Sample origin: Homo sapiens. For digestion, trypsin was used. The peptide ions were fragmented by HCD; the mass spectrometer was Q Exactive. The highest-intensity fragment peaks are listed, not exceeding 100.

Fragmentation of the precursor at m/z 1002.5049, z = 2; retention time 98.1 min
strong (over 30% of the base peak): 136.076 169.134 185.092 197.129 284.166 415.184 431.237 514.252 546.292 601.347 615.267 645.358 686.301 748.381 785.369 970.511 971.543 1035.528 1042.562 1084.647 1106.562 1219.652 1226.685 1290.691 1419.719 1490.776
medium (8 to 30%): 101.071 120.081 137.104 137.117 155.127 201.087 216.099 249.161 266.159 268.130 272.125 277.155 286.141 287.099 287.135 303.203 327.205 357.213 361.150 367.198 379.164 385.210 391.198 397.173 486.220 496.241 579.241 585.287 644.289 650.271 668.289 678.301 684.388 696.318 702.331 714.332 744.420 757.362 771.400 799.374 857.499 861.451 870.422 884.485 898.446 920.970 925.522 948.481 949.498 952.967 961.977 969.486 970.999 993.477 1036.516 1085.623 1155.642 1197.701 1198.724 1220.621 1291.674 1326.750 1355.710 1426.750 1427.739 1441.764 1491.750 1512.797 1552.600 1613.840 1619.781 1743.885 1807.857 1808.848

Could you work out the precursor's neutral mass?
By the relation M = (m/z − 1.00728) × 2, M is 2002.995 Da.

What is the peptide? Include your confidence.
{"VPSTEAEALASSLM(+15.99)GLFEK(+8.01)": 0.90}

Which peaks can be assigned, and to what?
  1106.562 y10
  1035.528 y9
  1219.652 y11
  197.129 b2
  1290.691 y12
  1490.776 y14
  431.237 y3
  1042.562 y10-CH4SO
  785.369 b8
  169.134 a2
  415.184 internal PSTE
  514.252 b5
  970.511 precursor-CH4SO++
  748.381 y6
  1226.685 y12-CH4SO
  601.347 y5
  1419.719 y13
  284.166 y2
  486.220 internal PSTEA
  714.332 b7
  155.127 y1
  898.446 b9
  585.287 b6
  948.481 y8
  952.967 y18++
  367.198 b4-H2O
  1808.848 y17 isotope
  268.130 internal PST-H2O
  120.081 imm F
  1619.781 y15
  1807.857 y17
  969.486 b10
  920.970 y18-CH4SO++
  496.241 b5-H2O
  385.210 b4
  286.141 internal PST
  1743.885 y17-CH4SO
  272.125 internal AEA
  266.159 y2-H2O
  696.318 b7-H2O
  357.213 a4
  861.451 y7
  137.117 y1-H2O

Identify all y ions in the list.
y1, y2, y3, y5, y6, y7, y8, y9, y10, y11, y12, y13, y14, y15, y17 and y18.

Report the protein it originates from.
Rab GDP dissociation inhibitor beta (GDI2, P50395), residues 119 to 137.

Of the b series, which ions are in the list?
b2, b4, b5, b6, b7, b8, b9 and b10.

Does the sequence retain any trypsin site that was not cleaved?
Missed cleavages: none.